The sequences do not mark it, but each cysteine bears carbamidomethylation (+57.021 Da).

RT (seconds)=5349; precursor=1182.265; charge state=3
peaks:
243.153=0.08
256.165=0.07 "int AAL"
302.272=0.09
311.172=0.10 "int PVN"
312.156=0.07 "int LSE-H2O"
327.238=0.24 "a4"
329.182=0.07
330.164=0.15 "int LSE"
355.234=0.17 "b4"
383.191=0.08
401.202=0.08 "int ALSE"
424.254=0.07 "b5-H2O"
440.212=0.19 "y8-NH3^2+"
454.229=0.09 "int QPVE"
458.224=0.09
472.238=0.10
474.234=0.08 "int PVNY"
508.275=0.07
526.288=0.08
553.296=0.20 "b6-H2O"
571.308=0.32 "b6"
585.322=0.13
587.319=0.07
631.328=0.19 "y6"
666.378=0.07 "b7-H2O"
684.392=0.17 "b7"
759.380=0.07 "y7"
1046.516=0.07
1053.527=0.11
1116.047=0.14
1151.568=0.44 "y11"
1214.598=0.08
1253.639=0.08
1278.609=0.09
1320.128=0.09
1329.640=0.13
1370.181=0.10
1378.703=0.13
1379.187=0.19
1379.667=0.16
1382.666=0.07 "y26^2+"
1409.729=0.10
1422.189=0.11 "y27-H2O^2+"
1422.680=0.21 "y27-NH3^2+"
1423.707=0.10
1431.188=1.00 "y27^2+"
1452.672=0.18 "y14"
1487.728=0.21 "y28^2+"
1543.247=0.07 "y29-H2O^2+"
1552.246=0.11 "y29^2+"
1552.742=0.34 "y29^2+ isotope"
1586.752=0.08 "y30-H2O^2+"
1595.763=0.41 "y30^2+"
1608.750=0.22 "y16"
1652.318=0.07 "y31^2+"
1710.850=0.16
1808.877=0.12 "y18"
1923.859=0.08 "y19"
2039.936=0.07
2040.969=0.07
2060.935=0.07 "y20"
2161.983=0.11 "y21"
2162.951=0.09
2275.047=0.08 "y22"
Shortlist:
1. VAALSELPVNYILTHDSIGVGEDGPTHQPVETVS (confidence 0.90)
Modifications: none; Formula: C156H246N40O54; Calculated monoisotopic mass: 3543.7733 Da; Matched intensity: 69%; Backbone bonds with an ion: 16 of 33; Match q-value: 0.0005; Order not fixed by the main ion series: V1-A3, V9-I12, S17-I18, G19-V20, G21-D23, G24-H27, P29-S34

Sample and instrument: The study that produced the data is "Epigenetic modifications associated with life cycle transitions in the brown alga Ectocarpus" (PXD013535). The biological material was derived from Ectocarpus siliculosus. The sample: strain: Ec32; material: histones from isolated nuclei; extract: acid-extracted histones, SDS-PAGE gel band, protease digest. The peptides result from digestion with trypsin. Fragment spectra were generated by HCD and measured on Q Exactive HF-X.